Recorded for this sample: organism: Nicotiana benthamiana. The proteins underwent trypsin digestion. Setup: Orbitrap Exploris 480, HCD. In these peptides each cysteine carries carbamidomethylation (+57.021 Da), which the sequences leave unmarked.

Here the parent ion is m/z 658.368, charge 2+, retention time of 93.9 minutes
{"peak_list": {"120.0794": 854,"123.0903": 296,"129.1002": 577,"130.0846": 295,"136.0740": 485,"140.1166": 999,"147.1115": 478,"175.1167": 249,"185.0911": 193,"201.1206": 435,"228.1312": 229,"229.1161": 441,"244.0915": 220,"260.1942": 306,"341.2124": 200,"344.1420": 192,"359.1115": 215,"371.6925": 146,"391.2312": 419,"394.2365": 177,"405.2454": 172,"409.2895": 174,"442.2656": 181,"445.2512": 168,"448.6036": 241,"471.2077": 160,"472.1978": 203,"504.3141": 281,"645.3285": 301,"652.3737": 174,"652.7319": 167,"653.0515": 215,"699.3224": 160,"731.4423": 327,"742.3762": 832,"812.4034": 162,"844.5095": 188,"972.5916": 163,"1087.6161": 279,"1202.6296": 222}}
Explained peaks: 147.1115 -> y1 | 260.1942 -> y2 | 391.2312 -> y3 | 504.3141 -> y4 | 731.4423 -> y6 | 972.5916 -> y8 | 1087.6161 -> y9 | 1202.6296 -> y10 | 229.1161 -> b2 | 344.1420 -> b3 | 472.1978 -> b4 | 699.3224 -> b6 | 812.4034 -> b7 | 129.1002 -> y1-18 | 130.0846 -> y1-17 | 201.1206 -> a2 | 341.2124 -> int LNI
Ranking: {"IDDQLNIIMIK": "secure"}
Calculated monoisotopic mass: 1314.7217 Da
Explained intensity: 42%
Backbone bonds with an ion: 10 of 10
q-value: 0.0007
Precursor neutral mass: 1314.721 Da